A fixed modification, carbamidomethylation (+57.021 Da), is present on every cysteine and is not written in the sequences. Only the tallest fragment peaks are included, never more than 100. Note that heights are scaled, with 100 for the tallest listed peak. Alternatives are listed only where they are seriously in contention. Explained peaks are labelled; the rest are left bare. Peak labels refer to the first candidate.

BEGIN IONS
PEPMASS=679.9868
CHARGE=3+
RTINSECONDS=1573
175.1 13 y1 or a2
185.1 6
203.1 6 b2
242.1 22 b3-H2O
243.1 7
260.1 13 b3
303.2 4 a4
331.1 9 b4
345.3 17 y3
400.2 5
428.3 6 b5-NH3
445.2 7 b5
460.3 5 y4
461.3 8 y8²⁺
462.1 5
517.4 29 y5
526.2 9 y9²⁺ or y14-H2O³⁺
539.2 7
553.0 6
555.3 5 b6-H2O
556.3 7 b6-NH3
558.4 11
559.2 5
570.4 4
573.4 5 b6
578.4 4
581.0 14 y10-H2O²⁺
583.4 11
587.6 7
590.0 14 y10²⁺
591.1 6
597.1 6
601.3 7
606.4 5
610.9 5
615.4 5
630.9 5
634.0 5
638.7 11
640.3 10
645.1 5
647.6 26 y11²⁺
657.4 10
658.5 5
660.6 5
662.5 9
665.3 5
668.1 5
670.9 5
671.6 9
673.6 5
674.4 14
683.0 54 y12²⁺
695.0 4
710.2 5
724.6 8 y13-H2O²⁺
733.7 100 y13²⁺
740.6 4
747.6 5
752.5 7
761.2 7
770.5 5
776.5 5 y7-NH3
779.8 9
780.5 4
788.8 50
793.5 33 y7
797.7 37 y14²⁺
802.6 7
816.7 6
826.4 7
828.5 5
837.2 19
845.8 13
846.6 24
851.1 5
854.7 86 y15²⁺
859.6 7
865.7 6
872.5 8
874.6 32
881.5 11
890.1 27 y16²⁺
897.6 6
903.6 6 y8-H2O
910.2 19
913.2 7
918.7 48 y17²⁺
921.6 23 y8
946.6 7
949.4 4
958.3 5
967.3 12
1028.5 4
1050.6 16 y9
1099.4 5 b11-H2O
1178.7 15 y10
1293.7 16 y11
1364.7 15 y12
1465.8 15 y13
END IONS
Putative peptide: DSGANQTADQEKLYGDAVR (prob. 99%)
Calculated mass: 2036.9399 Da; Precursor error: -0.7 ppm; Share of listed intensity explained: 58%; Bond coverage: 14 of 18; Measured neutral mass: 2036.939 Da; Order not fixed by the main ion series: D1-S2, L13-Y14, A17-R19

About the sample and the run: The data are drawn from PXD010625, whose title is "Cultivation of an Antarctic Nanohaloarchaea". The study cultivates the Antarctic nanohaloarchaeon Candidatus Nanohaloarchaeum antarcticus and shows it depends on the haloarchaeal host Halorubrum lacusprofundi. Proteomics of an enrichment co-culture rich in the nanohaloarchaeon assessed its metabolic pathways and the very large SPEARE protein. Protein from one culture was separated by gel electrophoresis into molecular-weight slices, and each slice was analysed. Recorded for this sample: run type: fraction series; organism: Candidatus Nanohaloarchaeum antarcticus with Halorubrum lacusprofundi (enrichment co-culture); material: cells (whole cell protein extract); extract: SDS-PAGE gel slice, in-gel trypsin digest; fraction: gel slice 95-175 kDa. Digestion protease: trypsin. MS used: Orbitrap Fusion Lumos. Fragment masses are of low resolution, good to about 0.5 m/z.